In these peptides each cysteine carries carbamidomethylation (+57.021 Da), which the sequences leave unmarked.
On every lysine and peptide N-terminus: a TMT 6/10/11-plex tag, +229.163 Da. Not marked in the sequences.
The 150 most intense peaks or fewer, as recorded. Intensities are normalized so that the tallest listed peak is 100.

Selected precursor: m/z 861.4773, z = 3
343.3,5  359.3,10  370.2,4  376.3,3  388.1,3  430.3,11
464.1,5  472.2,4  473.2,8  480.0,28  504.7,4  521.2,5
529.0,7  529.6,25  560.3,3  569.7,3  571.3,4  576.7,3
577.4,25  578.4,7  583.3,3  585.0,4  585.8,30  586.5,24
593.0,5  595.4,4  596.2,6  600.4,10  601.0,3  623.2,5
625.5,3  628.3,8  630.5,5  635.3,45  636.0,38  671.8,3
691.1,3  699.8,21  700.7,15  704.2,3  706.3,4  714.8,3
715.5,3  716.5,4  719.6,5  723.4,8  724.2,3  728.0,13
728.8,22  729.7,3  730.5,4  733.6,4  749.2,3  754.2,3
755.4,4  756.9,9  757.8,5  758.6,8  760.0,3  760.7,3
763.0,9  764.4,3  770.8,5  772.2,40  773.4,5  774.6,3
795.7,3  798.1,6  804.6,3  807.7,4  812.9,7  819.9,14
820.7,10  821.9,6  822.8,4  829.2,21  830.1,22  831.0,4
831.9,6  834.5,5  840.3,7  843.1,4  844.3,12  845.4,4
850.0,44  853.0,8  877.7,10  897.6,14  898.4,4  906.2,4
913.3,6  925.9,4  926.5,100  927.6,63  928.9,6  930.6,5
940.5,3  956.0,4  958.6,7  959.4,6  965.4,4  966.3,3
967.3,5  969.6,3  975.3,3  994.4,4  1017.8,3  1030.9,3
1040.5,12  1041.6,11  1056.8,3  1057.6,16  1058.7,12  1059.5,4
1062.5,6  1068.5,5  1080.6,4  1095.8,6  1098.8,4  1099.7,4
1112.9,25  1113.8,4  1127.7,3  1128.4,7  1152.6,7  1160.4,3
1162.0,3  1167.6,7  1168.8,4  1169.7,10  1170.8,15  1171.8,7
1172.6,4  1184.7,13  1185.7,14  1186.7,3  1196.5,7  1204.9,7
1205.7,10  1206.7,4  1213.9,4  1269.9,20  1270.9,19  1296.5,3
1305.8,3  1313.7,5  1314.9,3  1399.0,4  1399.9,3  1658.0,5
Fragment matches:
359.3: y3+ +LAR
600.4: y5+ +QI
715.5: y6+ +D
926.5: y9+ +PGG
1040.5: y10+ +N
1127.7: y11+ +S
1184.7: y12+ +G
1313.7: y13+ +E
430.3: b2+ +SL
577.4: b3+ +F
958.6: b7+
480.0: b7++
1057.6: b8+ +V
1170.8: b9+ +L
585.8: b9++
1269.9: b10+ +V
635.3: b10++
1399.0: b11+ +E
699.8: b11++
728.8: b12++ +G
772.2: b13++ +S
829.2: b14++ +N
877.7: b15++ +P
1112.9: b20++
763.0: b13-H2O++
819.9: b14-H2O++
578.4: b3+ isotope
927.6: y9+ isotope
1058.7: b8+ isotope
1171.8: b9+ isotope
1270.9: b10+ isotope
1314.9: y13+ isotope
1399.9: b11+ isotope
Sequence: SLFPGQVVLVEGSNPGGDQILAR [0.99]
Modified residues: only the fixed ones | Formula: C112[13C]4H189N30[15N]O35 | Share of listed intensity explained: 47% | Backbone bonds with an ion: 14 of 22 | Protein: DNA polymerase alpha subunit B (PAPYR_1453, A0ABQ8UTE1) | Precursor neutral mass: 2581.410 Da

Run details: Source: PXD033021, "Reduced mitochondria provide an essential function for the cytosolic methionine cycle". The sample material stems from Paratrimastix pyriformis. The sample: material: cells; tmt channels: differential centrifugation subcellular fractions (LOPIT). Protease: trypsin. The mass spectrometer used was Orbitrap Fusion, with CID as the fragmentation method. Fragment masses are of low resolution, good to about 0.5 m/z.